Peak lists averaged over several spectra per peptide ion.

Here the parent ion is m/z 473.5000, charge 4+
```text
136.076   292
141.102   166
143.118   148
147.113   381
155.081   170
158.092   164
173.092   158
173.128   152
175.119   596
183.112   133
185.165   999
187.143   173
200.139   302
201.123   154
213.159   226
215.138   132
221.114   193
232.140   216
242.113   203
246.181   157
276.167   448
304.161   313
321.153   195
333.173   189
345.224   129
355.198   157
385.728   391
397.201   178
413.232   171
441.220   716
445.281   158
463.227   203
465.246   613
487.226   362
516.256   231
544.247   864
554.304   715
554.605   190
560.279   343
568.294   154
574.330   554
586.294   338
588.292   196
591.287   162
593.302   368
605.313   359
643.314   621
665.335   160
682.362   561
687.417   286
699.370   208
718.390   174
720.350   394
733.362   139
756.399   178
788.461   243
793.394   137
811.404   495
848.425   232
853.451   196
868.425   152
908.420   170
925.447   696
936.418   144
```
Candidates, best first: {"IVNRTN(deam)GPLNEQLHER": "85%", "IVN(deam)RTNGPLNEQLHER": "15%"}
Monoisotopic mass: 1889.9708 Da; Source protein: Disulfide-bond oxidoreductase YghU (yghU, Q46845); Location: 257-272; Organism: Escherichia coli; Order not shown by the fragments: N3-G7
Assigned peaks under the best match: 155.081 [int GP] | 158.092 [y1-NH3+] | 175.119 [y1+] | 185.165 [a2+] | 213.159 [b2+] | 221.114 [y3++] | 304.161 [y2+] | 333.173 [y5-NH3++] | 397.201 [y6-H2O++] | 441.220 [y3+] | 463.227 [y7++] | 487.226 [int NRTN(deam)] | 554.304 [y4+] | 560.279 [y14+++] | 568.294 [y9++] | 588.292 [y10-NH3++] | 593.302 [y15+++] | 605.313 [b11++] | 665.335 [y5-NH3+] | 682.362 [y5+] | 756.399 [b7+] | 793.394 [y6-H2O+] | 811.404 [y6+] | 853.451 [b8+] | 908.420 [y7-NH3+] | 925.447 [y7+]

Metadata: organism=Escherichia coli. Fragmentation method: HCD.